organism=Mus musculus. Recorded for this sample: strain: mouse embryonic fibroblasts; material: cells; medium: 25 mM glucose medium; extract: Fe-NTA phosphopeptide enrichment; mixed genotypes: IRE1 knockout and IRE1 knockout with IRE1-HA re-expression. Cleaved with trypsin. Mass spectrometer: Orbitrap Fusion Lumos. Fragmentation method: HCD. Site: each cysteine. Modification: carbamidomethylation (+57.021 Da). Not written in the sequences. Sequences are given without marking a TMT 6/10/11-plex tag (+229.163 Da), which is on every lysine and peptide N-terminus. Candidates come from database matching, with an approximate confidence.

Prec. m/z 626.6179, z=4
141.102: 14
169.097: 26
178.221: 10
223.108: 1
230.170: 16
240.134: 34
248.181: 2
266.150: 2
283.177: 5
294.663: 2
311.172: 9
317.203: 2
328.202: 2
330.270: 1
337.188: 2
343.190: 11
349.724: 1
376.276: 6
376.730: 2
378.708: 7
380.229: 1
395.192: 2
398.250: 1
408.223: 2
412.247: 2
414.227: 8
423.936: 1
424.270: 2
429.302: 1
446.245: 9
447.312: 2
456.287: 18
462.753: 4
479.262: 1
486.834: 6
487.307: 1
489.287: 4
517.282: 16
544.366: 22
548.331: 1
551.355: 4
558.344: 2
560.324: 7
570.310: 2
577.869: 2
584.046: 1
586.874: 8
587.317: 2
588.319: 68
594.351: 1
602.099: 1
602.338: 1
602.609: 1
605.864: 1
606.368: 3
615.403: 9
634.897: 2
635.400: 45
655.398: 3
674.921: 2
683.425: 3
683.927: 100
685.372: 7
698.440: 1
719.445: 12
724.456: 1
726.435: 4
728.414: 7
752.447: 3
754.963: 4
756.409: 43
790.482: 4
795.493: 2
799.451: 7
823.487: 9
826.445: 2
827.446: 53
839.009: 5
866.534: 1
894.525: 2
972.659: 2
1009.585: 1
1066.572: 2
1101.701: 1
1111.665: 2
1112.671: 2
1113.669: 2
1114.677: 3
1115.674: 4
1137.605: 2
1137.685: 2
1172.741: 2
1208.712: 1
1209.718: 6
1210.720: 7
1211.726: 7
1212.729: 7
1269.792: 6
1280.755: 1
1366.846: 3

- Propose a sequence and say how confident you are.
  #1 SEAAPAAPAAAPPAEKAPAK (near certain)

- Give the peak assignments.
  141.102 int(AP-CO), 169.097 int(AP), 230.170 intact tag, 240.134 int(AAP), 266.150 int(APP), 311.172 int(AAPA), 317.203 b1, 337.188 int(PAAP), 376.276 y1, 395.192 int(PPAE), 408.223 int(PAAPA), 423.936 y8³⁺, 429.302 y2-H2O, 446.245 b2, 447.312 y2, 456.287 y9³⁺, 479.262 int(PAAPAA), 486.834 y5²⁺, 487.307 int(EK), 489.287 a3, 517.282 b3, 544.366 y3, 551.355 y6²⁺, 558.344 int(AEK), 560.324 a4, 570.310 b4-H2O, 577.869 y7-H2O²⁺, 586.874 y7²⁺, 588.319 b4, 615.403 y4, 635.400 y8²⁺, 655.398 int(PAEK), 674.921 y9-H2O²⁺, 683.927 y9²⁺, 685.372 b5, 719.445 y10²⁺, 726.435 int(PAEKA), 728.414 a6, 752.447 int(PPAEK), 754.963 y11²⁺, 756.409 b6, 790.482 y12²⁺, 799.451 a7, 823.487 int(PPAEKA), 827.446 b7, 839.009 y13²⁺, 972.659 y5, 1066.572 b10, 1101.701 y6, 1137.605 b11, 1172.741 y7, 1269.792 y8, 1366.846 y9

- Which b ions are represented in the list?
  b1, b2, b3, b4, b5, b6, b7, b10 and b11.

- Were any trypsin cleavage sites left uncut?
  1 missed: after K16.

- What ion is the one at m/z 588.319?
  m/z 588.319 is assigned as b4, that is, the first 4 residues (SEAA), charge 1+.

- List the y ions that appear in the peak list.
  y1, y2, y3, y4, y5, y6, y7, y8, y9, y10, y11, y12 and y13.